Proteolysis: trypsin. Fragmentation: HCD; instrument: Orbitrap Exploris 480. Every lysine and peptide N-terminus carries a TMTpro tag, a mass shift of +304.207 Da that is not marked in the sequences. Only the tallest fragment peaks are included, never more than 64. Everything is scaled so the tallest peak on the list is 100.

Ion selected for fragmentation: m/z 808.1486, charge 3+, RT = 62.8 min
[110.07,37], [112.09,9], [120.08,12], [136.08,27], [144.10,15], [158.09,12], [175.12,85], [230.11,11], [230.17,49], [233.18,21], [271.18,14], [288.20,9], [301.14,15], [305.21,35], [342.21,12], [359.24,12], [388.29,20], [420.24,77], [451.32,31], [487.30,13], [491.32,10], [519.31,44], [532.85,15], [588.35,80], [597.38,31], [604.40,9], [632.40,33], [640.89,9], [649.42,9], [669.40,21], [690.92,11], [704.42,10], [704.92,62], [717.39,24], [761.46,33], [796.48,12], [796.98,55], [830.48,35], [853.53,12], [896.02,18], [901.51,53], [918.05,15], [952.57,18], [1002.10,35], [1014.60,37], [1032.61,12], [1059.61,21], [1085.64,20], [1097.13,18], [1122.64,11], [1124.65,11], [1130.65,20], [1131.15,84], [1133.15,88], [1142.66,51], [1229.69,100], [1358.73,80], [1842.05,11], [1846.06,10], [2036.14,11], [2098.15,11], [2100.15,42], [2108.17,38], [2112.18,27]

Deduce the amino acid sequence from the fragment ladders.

Precursor record: m/z 808.1486 | charge 3+ | neutral mass 2421.424 Da.

y series read C-terminus first; origin at water plus a proton (19.018):
y1 175.12: +156.10 = R
y2 288.20: +113.08 = L/I
y3 359.24: +71.04 = A
y4 487.30: +128.06 = Q
y5 588.35: +101.05 = T
y6 717.39: +129.04 = E
y7 830.48: +113.09 = L/I
y8 901.51: +71.03 = A
y9 1014.60: +113.09 = L/I
y10 1085.64: +71.04 = A
y11 1142.66: +57.02 = G
y12 1229.69: +87.03 = S
y13 1358.73: +129.04 = E
Last y ion to whole peptide (MH+): 1063.70 = a gap, left open

In the b series, reading runs from the N-terminus and begins at a proton (1.007):
b1 420.24: +419.23 = D with the terminal +304.21
b2 519.31: +99.07 = V
b3 632.40: +113.09 = L/I

The complement of y 1358.73 lies 432.31 from b 632.40: K(+304.21)

This spectrum was matched to DVLKESGALALETQALR, which has a computed mass of 2421.409 Da. Note that the steps do not separate L from I.

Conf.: very high, 99%
Explained peaks:
ion	m/z
imm. R-NH3	112.09
y1-NH3	158.09
y1	175.12
TQ internal	230.11
y2-NH3	271.18
y2	288.20
tag ion	305.21
y3-NH3	342.21
y3	359.24
b1	420.24
y4	487.30
a2	491.32
b2	519.31
b4++	532.85
y5	588.35
b5++	597.38
a3	604.40
b3	632.40
b6++	640.89
b7++	669.40
b8++	704.92
y6	717.39
b9++	761.46
b10++	796.98
y7	830.48
b11++	853.53
y14++	896.02
y8	901.51
b12++	918.05
y15++	952.57
y16++	1002.10
y9	1014.60
b14++	1032.61
b15-NH3++	1059.61
y10	1085.64
y11	1142.66
y12	1229.69
y13	1358.73